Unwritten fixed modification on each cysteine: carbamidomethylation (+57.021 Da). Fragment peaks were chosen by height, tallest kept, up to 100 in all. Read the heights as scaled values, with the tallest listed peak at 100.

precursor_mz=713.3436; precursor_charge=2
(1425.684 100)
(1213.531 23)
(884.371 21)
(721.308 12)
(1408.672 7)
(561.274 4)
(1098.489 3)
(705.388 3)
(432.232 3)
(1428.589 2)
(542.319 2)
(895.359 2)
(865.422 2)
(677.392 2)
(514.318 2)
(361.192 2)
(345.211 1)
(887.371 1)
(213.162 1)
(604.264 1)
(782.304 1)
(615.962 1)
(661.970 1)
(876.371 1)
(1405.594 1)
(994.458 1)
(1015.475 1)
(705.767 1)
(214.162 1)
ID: LVDK[hydroxyisobutyryl]YCEAWR, 0.90
Elemental formula: C64H96N16O19S; Calculated monoisotopic mass: 1424.6758 Da; Precursor mass error: -2.2 ppm; Backbone bonds with an ion: 7 of 9; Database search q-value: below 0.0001; Protein match: Collagen alpha-1(XV) chain (Col15a1, O35206); Taxon: Mus musculus; Precursor neutral mass: 1424.673 Da; Residues whose order the peaks leave open: L1-V2, W9-R10
Interpreted peaks: 213.162 b2; 361.192 y2; 432.232 y3; 542.319 b4; 561.274 y4; 705.388 b5; 721.308 y5; 865.422 b6; 884.371 y6; 994.458 b7; 1098.489 y7; 1213.531 y8; 1425.684 prec

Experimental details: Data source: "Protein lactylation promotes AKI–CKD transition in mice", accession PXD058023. Source species: Mus musculus. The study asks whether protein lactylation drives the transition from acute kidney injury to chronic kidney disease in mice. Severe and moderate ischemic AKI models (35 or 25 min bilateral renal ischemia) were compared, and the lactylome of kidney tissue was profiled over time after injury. Experimental condition: material: kidney. Digestion enzyme: trypsin. Instrument | timsTOF Pro. These are deconvoluted peaks, so an ion of higher charge, the precursor included, can appear at its 1+ m/z.